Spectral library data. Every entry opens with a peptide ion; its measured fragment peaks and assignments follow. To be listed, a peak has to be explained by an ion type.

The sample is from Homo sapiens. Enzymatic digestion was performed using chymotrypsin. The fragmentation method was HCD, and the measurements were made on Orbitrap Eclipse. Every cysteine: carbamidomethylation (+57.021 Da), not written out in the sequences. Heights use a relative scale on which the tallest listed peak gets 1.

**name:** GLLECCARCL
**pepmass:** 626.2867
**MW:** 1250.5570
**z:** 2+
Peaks
Mz: 132.101 abundance: 0.101 id: y1;
Mz: 133.043 abundance: 0.209 id: imm. C(cam);
Mz: 143.118 abundance: 0.359 id: a2;
Mz: 171.112 abundance: 0.508 id: b2;
Mz: 284.198 abundance: 0.134 id: b3;
Mz: 292.130 abundance: 0.162 id: y2;
Mz: 448.236 abundance: 0.152 id: y3;
Mz: 519.271 abundance: 0.251 id: y4;
Mz: 679.303 abundance: 0.309 id: y5;
Mz: 839.335 abundance: 0.929 id: y6;
Mz: 950.378 abundance: 0.175 id: y7-18;
Mz: 968.378 abundance: 1.000 id: y7;
Mz: 1081.464 abundance: 0.522 id: y8
$$$$
Reliability: secure

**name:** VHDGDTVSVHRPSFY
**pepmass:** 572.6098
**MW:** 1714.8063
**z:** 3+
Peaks
Mz: 120.080 abundance: 0.383 id: imm. F;
Mz: 136.075 abundance: 0.493 id: imm. Y;
Mz: 182.081 abundance: 0.245 id: y1;
Mz: 209.139 abundance: 0.189 id: a2;
Mz: 237.134 abundance: 0.605 id: b2;
Mz: 329.148 abundance: 0.111 id: y2;
Mz: 352.161 abundance: 0.093 id: b3;
Mz: 389.131 abundance: 0.110 id: internal-DGDT;
Mz: 403.701 abundance: 0.341 id: y6^2+;
Mz: 425.139 abundance: 0.086 id: internal-HDGD;
Mz: 453.234 abundance: 0.087 id: y7^2+;
Mz: 496.753 abundance: 0.134 id: y8^2+;
Mz: 513.230 abundance: 0.112 id: y4;
Mz: 524.210 abundance: 0.086 id: b5;
Mz: 539.587 abundance: 0.315 id: y14^3+;
Mz: 539.921 abundance: 0.475 id: y14^3+ 13C;
Mz: 596.811 abundance: 0.100 id: y10^2+;
Mz: 607.250 abundance: 0.222 id: b6-18;
Mz: 625.261 abundance: 0.217 id: b6;
Mz: 669.336 abundance: 0.448 id: y5;
Mz: 685.341 abundance: 0.100 id: b13-18^2+;
Mz: 706.321 abundance: 0.090 id: b7-18;
Mz: 724.325 abundance: 0.111 id: b7;
Mz: 740.349 abundance: 0.242 id: y13^2+;
Mz: 793.359 abundance: 0.187 id: b8-18;
Mz: 806.397 abundance: 1.000 id: y6;
Mz: 811.354 abundance: 0.112 id: b8;
Mz: 905.466 abundance: 0.280 id: y7;
Mz: 992.496 abundance: 0.728 id: y8
$$$$
Reliability: secure

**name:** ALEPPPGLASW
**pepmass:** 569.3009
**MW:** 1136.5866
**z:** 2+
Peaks
Mz: 157.133 abundance: 1.000 id: a2;
Mz: 159.091 abundance: 0.291 id: imm. W;
Mz: 185.128 abundance: 0.910 id: b2;
Mz: 205.097 abundance: 0.699 id: y1;
Mz: 242.150 abundance: 0.196 id: internal-GLA;
Mz: 252.134 abundance: 0.096 id: internal-PPG;
Mz: 268.166 abundance: 0.115 id: internal-PGL;
Mz: 272.159 abundance: 0.096 id: internal-LAS;
Mz: 274.118 abundance: 0.079 id: y2-18;
Mz: 292.129 abundance: 0.535 id: y2;
Mz: 314.170 abundance: 0.275 id: b3;
Mz: 329.182 abundance: 0.095 id: internal-GLAS;
Mz: 339.203 abundance: 0.118 id: internal-PGLA;
Mz: 365.219 abundance: 0.126 id: internal-PPGL;
Mz: 436.255 abundance: 0.226 id: internal-PPGLA;
Mz: 462.270 abundance: 0.215 id: internal-PPPGL;
Mz: 508.275 abundance: 0.141 id: b5;
Mz: 533.309 abundance: 0.392 id: internal-PPPGLA;
Mz: 630.328 abundance: 0.186 id: y6;
Mz: 644.342 abundance: 0.081 id: b7-18;
Mz: 662.350 abundance: 0.144 id: b7;
Mz: 727.374 abundance: 0.513 id: y7;
Mz: 775.429 abundance: 0.118 id: b8;
Mz: 806.421 abundance: 0.106 id: y8-18;
Mz: 824.433 abundance: 0.561 id: y8;
Mz: 846.465 abundance: 0.124 id: b9
$$$$
Reliability: secure